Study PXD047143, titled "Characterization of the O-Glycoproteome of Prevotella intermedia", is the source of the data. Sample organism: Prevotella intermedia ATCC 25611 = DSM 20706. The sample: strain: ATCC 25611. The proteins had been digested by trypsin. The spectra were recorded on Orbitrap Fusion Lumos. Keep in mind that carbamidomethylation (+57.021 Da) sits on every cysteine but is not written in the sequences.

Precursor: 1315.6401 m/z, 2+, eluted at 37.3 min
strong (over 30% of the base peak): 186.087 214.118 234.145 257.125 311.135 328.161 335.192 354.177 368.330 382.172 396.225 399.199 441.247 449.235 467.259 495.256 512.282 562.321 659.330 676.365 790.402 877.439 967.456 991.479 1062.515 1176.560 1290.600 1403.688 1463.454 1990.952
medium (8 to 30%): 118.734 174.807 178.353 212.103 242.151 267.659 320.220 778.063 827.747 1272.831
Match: ANAAALQGSLDQSLNNANSNNINTSK - 75%; anything else - 25%
Observed mass: 2629.266 Da
Labelled peaks:
234.145 → y2
335.192 → y3
449.235 → y4
562.321 → y5
676.365 → y6
790.402 → y7
877.439 → y8
991.479 → y9
1062.515 → y10
1176.560 → y11
1290.600 → y12
1403.688 → y13
967.456 → y18^2
1990.952 → y19
186.087 → b2
257.125 → b3
328.161 → b4
399.199 → b5
512.282 → b6
659.330 → y6-17
311.135 → b4-17
382.172 → b5-17
495.256 → b6-17
214.118 → int AAA
242.151 → int LQ